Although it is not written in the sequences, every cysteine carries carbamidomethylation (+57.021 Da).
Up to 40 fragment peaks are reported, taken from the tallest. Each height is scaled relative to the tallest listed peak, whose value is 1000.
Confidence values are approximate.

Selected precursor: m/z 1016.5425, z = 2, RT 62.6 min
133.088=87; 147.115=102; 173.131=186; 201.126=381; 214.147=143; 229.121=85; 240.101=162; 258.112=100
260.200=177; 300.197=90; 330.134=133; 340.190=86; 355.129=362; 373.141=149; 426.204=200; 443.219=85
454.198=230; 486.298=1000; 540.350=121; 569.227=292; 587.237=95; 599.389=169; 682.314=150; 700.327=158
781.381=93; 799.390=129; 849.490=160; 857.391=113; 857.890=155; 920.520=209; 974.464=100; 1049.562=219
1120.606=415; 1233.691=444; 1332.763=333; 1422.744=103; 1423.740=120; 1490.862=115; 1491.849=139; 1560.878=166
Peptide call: EQDVDIVLAEASYLPELK
Conf.: 99%
Molecular formula: C91H146N20O32
Theoretical neutral mass: 2031.0412 Da
Intensity explained: 78%
Cleavages seen: 14 of 17
Residues the ladder does not order: E1-Q2, S12-Y13, P15-E16
Interpreted peaks: 147.115 y1; 201.126 internal-DI-CO; 229.121 internal-DI; 240.101 b2-H2O; 258.112 b2; 260.200 y2; 330.134 internal-DVD; 340.190 internal-LPE; 355.129 b3-H2O; 373.141 b3; 443.219 internal-DVDI; 454.198 b4-H2O; 486.298 y4; 569.227 b5-H2O; 587.237 b5; 599.389 y5; 682.314 b6-H2O; 700.327 b6; 781.381 b7-H2O; 799.390 b7; 849.490 y7; 920.520 y8; 1049.562 y9; 1120.606 y10; 1233.691 y11; 1332.763 y12; 1560.878 y14

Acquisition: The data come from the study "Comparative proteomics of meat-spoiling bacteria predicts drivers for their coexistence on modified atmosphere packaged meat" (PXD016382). The sample: material: bacterial cells; medium: meat simulation medium; time: exponential growth phase. Digestion of the proteins employed trypsin. Instrument: Q Exactive HF-X, HCD.